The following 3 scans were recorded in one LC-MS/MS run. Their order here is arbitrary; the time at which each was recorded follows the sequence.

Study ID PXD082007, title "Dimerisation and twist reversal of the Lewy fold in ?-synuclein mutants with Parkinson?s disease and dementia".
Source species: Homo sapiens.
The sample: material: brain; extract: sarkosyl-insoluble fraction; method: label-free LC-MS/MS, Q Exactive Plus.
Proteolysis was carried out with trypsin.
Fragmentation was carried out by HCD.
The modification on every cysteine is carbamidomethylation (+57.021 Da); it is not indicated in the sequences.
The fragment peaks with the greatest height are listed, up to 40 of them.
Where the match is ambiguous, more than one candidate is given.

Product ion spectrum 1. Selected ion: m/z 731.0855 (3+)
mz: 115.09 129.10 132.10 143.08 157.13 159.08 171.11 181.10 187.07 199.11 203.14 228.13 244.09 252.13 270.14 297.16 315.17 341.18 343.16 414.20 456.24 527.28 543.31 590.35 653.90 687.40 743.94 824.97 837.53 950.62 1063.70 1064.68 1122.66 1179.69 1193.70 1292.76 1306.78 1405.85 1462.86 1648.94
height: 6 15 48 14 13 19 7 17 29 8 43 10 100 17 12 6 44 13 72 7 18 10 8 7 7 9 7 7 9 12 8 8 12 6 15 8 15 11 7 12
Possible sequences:
  DAGVIAGLNVLRIINEPTAAAI [0.99]
Ion assignments:
  115.09 int(AA-CO)
  132.10 y1
  143.08 int(AA)
  159.08 a2
  171.11 int(GL)
  181.10 int(PT-H2O)
  187.07 b2
  199.11 int(PT)
  203.14 y2
  228.13 int(LN)
  244.09 b3
  252.13 int(PTA-H2O)
  270.14 int(PTA)
  315.17 a4
  341.18 int(PTAA)
  343.16 b4
  456.24 b5
  527.28 b6
  543.31 y6
  590.35 b12^2
  824.97 b16^2
  1179.69 b12
  1292.76 b13
  1405.85 b14
  1648.94 b16
Eluted at 149.0 min

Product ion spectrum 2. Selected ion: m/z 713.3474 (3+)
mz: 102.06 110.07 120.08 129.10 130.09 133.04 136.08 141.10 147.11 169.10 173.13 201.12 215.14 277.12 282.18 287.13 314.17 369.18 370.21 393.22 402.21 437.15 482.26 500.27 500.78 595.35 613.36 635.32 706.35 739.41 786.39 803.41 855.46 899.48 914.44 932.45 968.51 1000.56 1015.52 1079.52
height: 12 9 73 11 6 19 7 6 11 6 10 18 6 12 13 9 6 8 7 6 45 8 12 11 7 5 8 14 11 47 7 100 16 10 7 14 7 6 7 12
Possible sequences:
  LSVAEITNACFEPANQM[Oxidation]VK [0.99]
Ion assignments:
  102.06 imm. E
  120.08 imm. F
  129.10 y1-H2O
  130.09 y1-NH3
  133.04 imm. C(cam)
  141.10 int(PA-CO)
  147.11 y1
  169.10 int(PA)
  173.13 a2
  201.12 b2
  215.14 int(IT)
  277.12 int(FE)
  282.18 b3-H2O
  287.13 int(TNA)
  314.17 int(AEI)
  370.21 y7-CH4SO^2
  393.22 y3
  402.21 y7^2
  437.15 int(CFE)
  482.26 b5-H2O
  500.27 b5
  595.35 b6-H2O
  613.36 b6
  635.32 y5
  706.35 y6
  739.41 y7-CH4SO
  803.41 y7
  899.48 b9
  914.44 y8-H2O
  932.45 y8
  1015.52 y9-CH4SO
  1079.52 y9
Eluted at 141.1 min

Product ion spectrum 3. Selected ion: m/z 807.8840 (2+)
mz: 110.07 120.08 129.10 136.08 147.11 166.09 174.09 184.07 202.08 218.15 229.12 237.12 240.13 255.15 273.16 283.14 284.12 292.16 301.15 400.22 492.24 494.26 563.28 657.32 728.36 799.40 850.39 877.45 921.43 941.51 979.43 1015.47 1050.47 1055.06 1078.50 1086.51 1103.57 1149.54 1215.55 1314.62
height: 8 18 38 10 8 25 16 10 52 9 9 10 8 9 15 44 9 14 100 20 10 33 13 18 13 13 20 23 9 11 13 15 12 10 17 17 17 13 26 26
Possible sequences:
  NSVVEASEAAYKEAF [0.99]
Ion assignments:
  120.08 imm. F
  136.08 imm. Y
  166.09 y1
  174.09 a2
  184.07 b2-H2O
  202.08 b2
  229.12 int(VE)
  237.12 y2
  273.16 a3
  283.14 b3-H2O
  284.12 b3-NH3
  292.16 int(YK)
  301.15 b3
  400.22 b4
  492.24 int(AYKE)
  494.26 y4
  657.32 y5
  728.36 y6
  799.40 y7
  1015.47 y9
  1086.51 y10
  1215.55 y11
  1314.62 y12
Eluted at 140.1 min